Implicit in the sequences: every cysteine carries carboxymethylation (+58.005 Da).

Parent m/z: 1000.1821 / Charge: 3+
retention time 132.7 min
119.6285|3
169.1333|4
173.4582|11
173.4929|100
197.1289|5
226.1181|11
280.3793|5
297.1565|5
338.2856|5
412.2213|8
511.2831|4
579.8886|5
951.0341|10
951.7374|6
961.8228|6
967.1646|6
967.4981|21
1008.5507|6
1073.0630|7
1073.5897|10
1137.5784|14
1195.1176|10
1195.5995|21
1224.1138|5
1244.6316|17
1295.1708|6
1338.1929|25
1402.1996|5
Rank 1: VPQSVVDEEDSGLQSTLEASLELRGLAR
Confidence in the match: strong
Molecular formula: C126H212N36O48
Calculated mass: 2997.5255 Da
Error: -0.3 ppm
Bond coverage: 9 of 27
Source protein: ATP-dependent RNA helicase DDX54 (DDX54, Q8TDD1)
Protein's organism: Homo sapiens
Residues whose order the peaks leave open: Q3-S4, S11-R28
Ions assigned: 951.0341 y(18)++ | 1008.5507 y(19)++ | 1073.0630 y(20)++ | 1137.5784 y(21)++ | 1195.1176 y(22)++ | 1244.6316 y(23)++ | 967.1646 y(27)+++ | 197.1289 b(2) | 412.2213 b(4) | 511.2831 b(5) | 169.1333 a(2)

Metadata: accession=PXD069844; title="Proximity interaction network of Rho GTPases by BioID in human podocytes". The sample comes from Homo sapiens. Conditions of this sample: material: immortalized podocytes, streptavidin pulldown. Proteins were proteolysed with trypsin. Instrument = Orbitrap Fusion.